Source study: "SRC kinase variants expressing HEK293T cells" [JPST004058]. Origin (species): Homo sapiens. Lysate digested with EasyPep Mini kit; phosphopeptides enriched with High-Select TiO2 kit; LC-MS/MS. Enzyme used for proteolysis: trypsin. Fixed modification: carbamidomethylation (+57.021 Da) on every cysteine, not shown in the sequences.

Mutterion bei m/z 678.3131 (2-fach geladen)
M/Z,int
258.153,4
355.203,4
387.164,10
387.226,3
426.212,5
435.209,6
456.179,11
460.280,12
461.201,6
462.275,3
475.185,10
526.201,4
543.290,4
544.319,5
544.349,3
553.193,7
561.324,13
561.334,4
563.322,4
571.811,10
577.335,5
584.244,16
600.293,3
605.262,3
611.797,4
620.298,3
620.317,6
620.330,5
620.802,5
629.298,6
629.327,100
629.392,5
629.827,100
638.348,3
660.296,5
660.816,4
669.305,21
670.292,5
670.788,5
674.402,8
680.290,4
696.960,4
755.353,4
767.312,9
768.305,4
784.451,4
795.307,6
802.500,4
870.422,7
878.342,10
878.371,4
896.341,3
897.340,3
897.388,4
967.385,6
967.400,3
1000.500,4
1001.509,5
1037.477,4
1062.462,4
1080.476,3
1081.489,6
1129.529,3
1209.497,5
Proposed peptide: DRDS[Phospho]QITAIEK
How sure: confident
PTMs: phosphorylation on S4 | Formula: C52H91N16O24P | Precursor mass error: -1.0 ppm | Taxon: Homo sapiens
Assigned peaks:
| m/z | ion |
|---|---|
| 387.164 | b3 |
| 435.209 | b8-H3PO4^2 |
| 456.179 | b4-H3PO4 |
| 460.280 | y4 |
| 475.185 | b8-H2O^2 |
| 561.324 | y5 |
| 571.811 | y10-H3PO4^2 |
| 584.244 | b5-H3PO4 |
| 605.262 | b10^2 |
| 611.797 | y10-H2O^2 |
| 620.802 | y10^2 |
| 629.327 | p-H3PO4^2 |
| 629.827 | p-H3PO4^2 M+1 |
| 669.305 | p-H2O^2 |
| 674.402 | y6 |
| 767.312 | a6 |
| 784.451 | y7-H2O |
| 795.307 | b6 |
| 878.342 | b7-H2O |
| 896.341 | b7 |
| 897.340 | b7 M+1 |
| 967.385 | b8 |
| 1062.462 | b9-H2O |
| 1080.476 | b9 |
| 1209.497 | b10 |